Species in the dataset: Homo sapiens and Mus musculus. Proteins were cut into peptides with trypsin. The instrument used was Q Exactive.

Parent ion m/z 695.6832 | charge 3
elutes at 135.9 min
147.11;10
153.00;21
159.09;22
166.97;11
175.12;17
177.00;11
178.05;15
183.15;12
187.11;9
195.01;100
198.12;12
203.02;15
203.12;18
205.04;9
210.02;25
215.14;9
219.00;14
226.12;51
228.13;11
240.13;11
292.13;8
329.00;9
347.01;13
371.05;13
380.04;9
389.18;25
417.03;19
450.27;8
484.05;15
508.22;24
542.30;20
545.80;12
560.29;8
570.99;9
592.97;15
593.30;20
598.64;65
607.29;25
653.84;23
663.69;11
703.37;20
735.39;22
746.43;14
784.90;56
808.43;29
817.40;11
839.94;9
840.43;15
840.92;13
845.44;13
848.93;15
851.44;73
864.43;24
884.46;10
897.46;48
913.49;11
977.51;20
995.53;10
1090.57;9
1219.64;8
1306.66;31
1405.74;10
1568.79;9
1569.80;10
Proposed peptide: AGYPQYVSEILEKVTCER
Posterior probability: 0.99
Mods: none
Elemental formula: C92H145N23O30S
Calculated mass: 2084.0248 Da
Precursor error: +1.4 ppm
Intensity explained: 40%
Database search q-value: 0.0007
Protein: Leucine-rich PPR motif-containing protein, mitochondrial (LRPPRC, P42704)
Position in protein: 315-332
Protein's organism: Homo sapiens
Order not shown by the fragments: A1-Y3, C16-E17
Annotated peaks: 175.12 y1, 292.13 b3, 389.18 b4, 508.22 y4, 545.80 y9(2+), 598.64 y15(3+), 607.29 y5, 653.84 y11(2+), 703.37 y12(2+), 735.39 y6, 784.90 y13(2+), 839.94 b15(2+), 840.43 y14-NH3(2+), 848.93 y14(2+), 864.43 y7, 897.46 y15(2+), 977.51 y8, 1219.64 y10, 1306.66 y11, 1405.74 y12, 1568.79 y13, 1569.80 y13 M+1